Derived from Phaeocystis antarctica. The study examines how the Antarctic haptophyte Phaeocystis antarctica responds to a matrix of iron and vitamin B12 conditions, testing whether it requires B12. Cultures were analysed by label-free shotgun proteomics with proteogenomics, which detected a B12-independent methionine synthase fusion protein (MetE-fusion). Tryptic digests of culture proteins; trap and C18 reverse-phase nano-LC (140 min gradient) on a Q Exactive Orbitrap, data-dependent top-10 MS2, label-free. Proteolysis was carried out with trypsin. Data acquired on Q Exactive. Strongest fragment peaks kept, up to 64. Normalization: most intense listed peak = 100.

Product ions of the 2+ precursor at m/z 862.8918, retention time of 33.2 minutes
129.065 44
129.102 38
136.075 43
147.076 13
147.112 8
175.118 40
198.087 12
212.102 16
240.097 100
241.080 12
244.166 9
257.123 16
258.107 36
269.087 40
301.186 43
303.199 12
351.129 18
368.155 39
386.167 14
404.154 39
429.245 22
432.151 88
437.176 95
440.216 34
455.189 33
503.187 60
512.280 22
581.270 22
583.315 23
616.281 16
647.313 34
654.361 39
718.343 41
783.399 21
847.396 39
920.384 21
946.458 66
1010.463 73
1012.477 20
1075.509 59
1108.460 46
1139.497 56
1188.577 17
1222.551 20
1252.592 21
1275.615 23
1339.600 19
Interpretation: EQQSLEYEAAM(+15.99)GAGPK [very strong, 99%]
Modifications: oxidation on M11 | Molecular formula: C72H113N19O28S | Bonds covered: 12 of 15 | Protein: Mitochondrial import receptor subunit TOM22 homolog (PANT1444_LOCUS21094, A0A7S0I5D2) | Position in protein: 92-107 | Protein's organism: Phaeocystis antarctica | Observed mass: 1723.769 Da | Order taken from the database: E1-Q2, A10-M11, G12-A13
Annotation:
129.065 44 ?
129.102 38 y1-H2O+
136.075 43 immonium Y
147.076 13 ?
147.112 8 y1+
175.118 40 ?
198.087 12 ?
212.102 16 ?
240.097 100 b2-H2O+
241.080 12 b2-NH3+
244.166 9 y2+
257.123 16 ?
258.107 36 b2+
269.087 40 ?
301.186 43 y3+
303.199 12 ?
351.129 18 ?
368.155 39 b3-H2O+
386.167 14 b3+
404.154 39 ?
429.245 22 y5+
432.151 88 ?
437.176 95 ?
440.216 34 ?
455.189 33 b4-H2O+
503.187 60 ?
512.280 22 y6-CH4SO+
581.270 22 ?
583.315 23 y7-CH4SO+
616.281 16 ?
647.313 34 y7+
654.361 39 ?
718.343 41 y8+
783.399 21 y9-CH4SO+
847.396 39 y9+
920.384 21 ?
946.458 66 y10-CH4SO+
1010.463 73 y10+
1012.477 20 ?
1075.509 59 ?
1108.460 46 ?
1139.497 56 y11+
1188.577 17 y12-CH4SO+
1222.551 20 ?
1252.592 21 y12+
1275.615 23 y13-CH4SO+
1339.600 19 y13+